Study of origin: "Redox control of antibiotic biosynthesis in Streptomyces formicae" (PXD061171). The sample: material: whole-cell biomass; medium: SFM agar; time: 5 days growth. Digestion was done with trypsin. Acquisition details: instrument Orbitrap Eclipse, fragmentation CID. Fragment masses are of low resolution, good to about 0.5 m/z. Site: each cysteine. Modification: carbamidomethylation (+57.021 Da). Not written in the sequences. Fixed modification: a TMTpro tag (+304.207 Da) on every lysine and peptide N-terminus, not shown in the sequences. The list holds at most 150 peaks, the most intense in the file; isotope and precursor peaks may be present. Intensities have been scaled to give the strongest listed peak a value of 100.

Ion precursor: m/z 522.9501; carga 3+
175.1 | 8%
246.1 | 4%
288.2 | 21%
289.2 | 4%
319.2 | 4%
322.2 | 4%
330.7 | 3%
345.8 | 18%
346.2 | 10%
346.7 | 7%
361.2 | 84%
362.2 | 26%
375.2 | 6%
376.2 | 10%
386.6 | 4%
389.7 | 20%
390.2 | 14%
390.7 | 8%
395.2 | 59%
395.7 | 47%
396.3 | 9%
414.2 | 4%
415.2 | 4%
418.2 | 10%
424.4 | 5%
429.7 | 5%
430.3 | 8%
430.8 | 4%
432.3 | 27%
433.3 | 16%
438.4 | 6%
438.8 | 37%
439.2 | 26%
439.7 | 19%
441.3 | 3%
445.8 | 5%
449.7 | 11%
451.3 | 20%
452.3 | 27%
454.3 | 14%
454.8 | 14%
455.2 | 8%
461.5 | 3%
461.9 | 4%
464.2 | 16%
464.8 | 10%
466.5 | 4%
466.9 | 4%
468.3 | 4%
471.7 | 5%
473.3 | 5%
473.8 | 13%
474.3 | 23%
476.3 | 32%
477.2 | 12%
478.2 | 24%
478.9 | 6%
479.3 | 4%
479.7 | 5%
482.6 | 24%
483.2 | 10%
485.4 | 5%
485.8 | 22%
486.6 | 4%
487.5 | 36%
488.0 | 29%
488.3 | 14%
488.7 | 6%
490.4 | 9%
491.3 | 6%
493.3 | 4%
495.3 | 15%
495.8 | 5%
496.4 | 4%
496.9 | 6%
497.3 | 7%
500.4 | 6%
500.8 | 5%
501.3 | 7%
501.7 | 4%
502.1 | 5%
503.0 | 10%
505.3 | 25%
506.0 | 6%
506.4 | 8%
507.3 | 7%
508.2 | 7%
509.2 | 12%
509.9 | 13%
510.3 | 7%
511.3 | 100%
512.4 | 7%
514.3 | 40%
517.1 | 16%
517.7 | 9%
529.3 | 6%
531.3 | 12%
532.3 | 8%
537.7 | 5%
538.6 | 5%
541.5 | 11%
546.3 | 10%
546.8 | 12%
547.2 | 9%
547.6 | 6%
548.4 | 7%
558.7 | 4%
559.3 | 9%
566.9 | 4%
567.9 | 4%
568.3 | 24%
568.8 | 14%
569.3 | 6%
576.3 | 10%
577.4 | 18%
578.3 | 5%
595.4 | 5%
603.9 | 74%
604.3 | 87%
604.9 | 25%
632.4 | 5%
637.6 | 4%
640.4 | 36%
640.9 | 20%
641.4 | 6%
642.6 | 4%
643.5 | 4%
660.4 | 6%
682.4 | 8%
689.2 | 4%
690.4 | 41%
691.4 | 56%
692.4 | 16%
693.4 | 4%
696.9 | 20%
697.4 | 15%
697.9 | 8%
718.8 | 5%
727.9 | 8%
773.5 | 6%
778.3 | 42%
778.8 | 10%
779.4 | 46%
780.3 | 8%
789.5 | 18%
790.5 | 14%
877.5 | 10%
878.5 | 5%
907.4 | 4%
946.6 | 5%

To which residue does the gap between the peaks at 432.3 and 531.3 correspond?
The two peaks differ by 99.0; this matches valine (V), residue mass 99.1.

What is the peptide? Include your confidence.
GASGLVSCVAWR
Conf.: 0.99
Not ruled out: none found

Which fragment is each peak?
175.1 y1
361.2 y2
389.7 y6++
395.2 b6++
432.3 y3
438.8 b7++
517.1 parent-H2O+++
531.3 y4
577.4 b4
578.3 b4 M+1
690.4 b5
691.4 y5
692.4 y5 M+1
696.9 b11++
778.3 y6
789.5 b6
877.5 y7
878.5 y7 M+1

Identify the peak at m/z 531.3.
m/z 531.3 is due to y4, that is, the last 4 residues (VAWR), charge 1+.